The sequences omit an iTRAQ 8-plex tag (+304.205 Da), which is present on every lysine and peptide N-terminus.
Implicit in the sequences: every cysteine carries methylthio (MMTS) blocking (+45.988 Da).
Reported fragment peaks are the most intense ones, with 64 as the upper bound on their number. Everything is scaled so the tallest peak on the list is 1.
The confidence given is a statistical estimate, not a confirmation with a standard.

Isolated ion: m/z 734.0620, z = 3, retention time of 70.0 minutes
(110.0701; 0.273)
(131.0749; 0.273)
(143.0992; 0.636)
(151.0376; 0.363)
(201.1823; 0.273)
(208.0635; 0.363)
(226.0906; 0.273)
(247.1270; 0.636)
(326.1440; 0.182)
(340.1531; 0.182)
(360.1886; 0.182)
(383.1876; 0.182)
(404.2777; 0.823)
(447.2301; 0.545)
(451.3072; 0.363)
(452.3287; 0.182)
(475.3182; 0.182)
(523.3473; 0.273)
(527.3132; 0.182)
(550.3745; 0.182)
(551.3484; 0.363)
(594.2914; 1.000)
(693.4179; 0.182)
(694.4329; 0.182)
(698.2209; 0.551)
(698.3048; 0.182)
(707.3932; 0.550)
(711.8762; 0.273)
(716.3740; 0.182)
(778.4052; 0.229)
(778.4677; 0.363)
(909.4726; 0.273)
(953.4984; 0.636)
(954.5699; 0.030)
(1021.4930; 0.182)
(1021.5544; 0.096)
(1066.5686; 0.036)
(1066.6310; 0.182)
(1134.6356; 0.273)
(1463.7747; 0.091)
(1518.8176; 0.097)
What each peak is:
mz,ion
447.2301,y4
594.2914,y5
707.3932,y6
778.4052,y7
1021.4930,y9
1463.7747,y13
404.2777,b1
551.3484,b2
953.4984,b5
1066.5686,b6
523.3473,a2
Sequence: VFWTDIINEAIFSANR
Conf.: 99%
Elemental formula: C95[13C]7H154N25[15N]O28 | Monoisotopic mass: 2199.1631 Da | Bond coverage: 10 of 15 | Source protein: Low-density lipoprotein receptor (LDLR, P01130) | Species: Homo sapiens | Precursor neutral mass: 2199.164 Da

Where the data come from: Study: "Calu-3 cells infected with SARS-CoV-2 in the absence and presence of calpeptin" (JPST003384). The analysed material came from Homo sapiens. Sample details: strain: Calu-3; material: cells. Enzyme used for proteolysis: trypsin. For these measurements the instrument was TripleTOF 5600.